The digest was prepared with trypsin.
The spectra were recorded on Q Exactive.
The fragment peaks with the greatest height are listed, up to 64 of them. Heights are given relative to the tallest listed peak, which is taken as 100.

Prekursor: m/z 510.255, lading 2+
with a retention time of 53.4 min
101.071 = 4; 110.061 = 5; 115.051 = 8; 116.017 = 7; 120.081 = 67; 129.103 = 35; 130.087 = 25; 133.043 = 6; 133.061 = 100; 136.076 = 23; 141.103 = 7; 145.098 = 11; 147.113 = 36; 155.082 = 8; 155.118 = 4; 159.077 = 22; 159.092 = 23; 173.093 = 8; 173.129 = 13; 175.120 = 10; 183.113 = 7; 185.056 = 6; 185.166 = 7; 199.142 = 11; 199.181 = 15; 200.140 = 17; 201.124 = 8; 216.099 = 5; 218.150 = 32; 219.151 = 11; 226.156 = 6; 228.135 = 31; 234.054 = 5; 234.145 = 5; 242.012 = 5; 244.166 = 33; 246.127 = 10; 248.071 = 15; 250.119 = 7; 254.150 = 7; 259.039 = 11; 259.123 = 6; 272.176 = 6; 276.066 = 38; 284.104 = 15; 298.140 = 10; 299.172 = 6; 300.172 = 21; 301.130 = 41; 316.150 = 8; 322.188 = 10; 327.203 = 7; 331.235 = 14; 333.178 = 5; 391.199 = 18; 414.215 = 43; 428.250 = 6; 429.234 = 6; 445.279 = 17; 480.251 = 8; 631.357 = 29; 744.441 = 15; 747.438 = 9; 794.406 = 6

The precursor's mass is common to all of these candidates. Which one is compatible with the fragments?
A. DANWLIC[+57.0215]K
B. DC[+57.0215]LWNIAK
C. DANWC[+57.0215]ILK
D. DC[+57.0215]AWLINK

B, DC[+57.0215]LWNIAK. Matched b and y ions by option: 1 for A, 7 for B, 1 for C and 4 for D.

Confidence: 99%
Interpreted peaks:
147.113 y1
218.150 y2
331.235 y3
445.279 y4
631.357 y5
744.441 y6
276.066 b2
129.103 y1-H2O
130.087 y1-NH3
200.140 y2-H2O
201.124 y2-NH3
428.250 y4-NH3
248.071 a2
299.172 internal-NIA
414.215 internal-LWN
133.043 immonium C(cam)
159.092 immonium W